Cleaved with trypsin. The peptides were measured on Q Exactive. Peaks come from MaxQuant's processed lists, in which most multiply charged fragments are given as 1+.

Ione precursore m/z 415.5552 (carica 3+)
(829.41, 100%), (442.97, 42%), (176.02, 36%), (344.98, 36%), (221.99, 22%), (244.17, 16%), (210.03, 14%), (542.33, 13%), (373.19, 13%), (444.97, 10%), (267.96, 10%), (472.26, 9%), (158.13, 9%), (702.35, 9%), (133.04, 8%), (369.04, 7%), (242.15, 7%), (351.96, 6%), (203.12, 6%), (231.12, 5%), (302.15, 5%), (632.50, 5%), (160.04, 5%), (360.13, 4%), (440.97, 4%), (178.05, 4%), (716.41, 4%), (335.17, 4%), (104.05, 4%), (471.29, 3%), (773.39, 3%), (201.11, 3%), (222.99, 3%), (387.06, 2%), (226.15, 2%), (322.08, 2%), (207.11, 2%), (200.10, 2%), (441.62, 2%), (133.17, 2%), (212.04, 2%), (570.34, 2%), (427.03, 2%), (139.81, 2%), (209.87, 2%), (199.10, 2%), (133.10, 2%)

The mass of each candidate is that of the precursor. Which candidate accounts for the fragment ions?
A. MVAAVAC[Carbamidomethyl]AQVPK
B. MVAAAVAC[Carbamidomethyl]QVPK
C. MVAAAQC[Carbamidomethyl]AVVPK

Best fit: A
b and y ions matched in the spectrum: 9 for A, 7 for B and 5 for C.

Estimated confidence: high, 99%
Interpreted peaks:
244.17  y2
471.29  y4
542.33  y5
702.35  y6
773.39  y7
231.12  b2
302.15  b3
373.19  b4
472.26  b5
226.15  y2-H2O
203.12  a2
104.05  imm(M)
133.04  imm(C(cam))